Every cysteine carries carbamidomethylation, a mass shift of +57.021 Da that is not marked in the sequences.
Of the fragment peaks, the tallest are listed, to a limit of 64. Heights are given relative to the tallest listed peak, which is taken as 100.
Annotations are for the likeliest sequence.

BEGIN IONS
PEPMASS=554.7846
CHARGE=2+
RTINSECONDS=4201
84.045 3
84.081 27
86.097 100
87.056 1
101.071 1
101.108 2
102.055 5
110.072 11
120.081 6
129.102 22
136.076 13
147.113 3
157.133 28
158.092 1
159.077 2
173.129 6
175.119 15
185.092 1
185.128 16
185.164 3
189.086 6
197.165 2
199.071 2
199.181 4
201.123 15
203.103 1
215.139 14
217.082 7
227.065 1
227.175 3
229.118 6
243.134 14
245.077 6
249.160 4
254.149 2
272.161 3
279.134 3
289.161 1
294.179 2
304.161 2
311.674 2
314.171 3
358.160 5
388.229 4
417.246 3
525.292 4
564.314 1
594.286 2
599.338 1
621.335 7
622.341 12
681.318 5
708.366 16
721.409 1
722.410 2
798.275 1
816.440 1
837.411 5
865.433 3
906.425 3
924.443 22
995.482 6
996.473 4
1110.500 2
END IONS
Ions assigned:
mz,ion
175.12,y1
304.16,y2
417.25,y3
564.31,y4
621.34,y5
708.37,y6
837.41,y7
924.44,y8
995.48,y9
185.13,b2
272.16,b3
158.09,y1-NH3
906.43,y8-H2O
254.15,b3-H2O
157.13,a2
159.08,int. AS
189.09,int. SE-CO
199.07,int. SE-H2O
215.14,int. LE-CO
217.08,int. SE
243.13,int. LE
84.05,E-H2O immonium
86.10,L/I immonium
102.06,E immonium
120.08,F immonium
ID: LASESGFLER
P(correct): 0.99
Monoisotopic mass: 1107.5560 Da; Precursor mass error: -1.3 ppm; Explained intensity: 60%; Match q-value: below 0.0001; Neutral mass: 1107.555 Da; Order not fixed by the main ion series: none
Likely interfering peptide: KLEDIVPSSHNCDVPHVNR, charge 4, m/z 554.78; its peaks: y2 289.16, y3 388.23, y4 525.29, b5 599.34, y5 622.34, y6 721.41, y8 996.47

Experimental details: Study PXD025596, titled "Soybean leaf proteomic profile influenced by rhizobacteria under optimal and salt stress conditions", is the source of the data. organism=Glycine max. Recorded for this sample: material: leaf; setting: growth chamber, vermiculite; time: 28 days after planting. The protein sample was treated with trypsin for digestion. Mass spectrometer used: Q Exactive HF.